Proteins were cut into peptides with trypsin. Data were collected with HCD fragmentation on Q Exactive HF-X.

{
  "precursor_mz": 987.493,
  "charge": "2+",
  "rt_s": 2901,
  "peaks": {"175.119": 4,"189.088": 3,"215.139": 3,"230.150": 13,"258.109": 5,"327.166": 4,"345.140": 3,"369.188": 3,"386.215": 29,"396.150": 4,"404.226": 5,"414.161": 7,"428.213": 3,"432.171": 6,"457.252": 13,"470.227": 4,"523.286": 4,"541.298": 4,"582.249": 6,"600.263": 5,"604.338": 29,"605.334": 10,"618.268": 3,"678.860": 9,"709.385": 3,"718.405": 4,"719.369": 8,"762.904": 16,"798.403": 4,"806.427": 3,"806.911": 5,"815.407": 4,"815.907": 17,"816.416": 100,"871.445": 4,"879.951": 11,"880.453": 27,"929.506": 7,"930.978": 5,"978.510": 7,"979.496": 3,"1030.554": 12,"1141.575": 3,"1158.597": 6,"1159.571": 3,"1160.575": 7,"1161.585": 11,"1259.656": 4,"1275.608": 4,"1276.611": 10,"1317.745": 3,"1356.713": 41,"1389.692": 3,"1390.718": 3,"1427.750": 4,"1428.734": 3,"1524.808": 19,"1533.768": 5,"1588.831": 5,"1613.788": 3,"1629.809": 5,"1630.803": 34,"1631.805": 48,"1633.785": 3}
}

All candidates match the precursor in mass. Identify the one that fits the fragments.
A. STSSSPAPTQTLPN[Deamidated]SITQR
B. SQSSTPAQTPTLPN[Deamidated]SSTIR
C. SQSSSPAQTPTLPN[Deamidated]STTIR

The answer is A. Matches (b and y ions) = 17 for A, 2 for B and 2 for C.

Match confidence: secure, 98%
Explained peaks:
175.119: y1+
404.226: y3+
604.338: y5+
719.369: y6+
816.416: y7+
929.506: y8+
1030.554: y9+
1158.597: y10+
1259.656: y11+
1356.713: y12+
678.860: y12++
1427.750: y13+
1524.808: y14+
762.904: y14++
806.427: y15++
189.088: b2+
618.268: b7+
386.215: y3-H2O+
798.403: y7-H2O+
1141.575: y10-NH3+
258.109: b3-H2O+
345.140: b4-H2O+
432.171: b5-H2O+
600.263: b7-H2O+
215.139: int(TL)
327.166: int(PTQ)
428.213: int(PTQT)
541.298: int(PTQTL)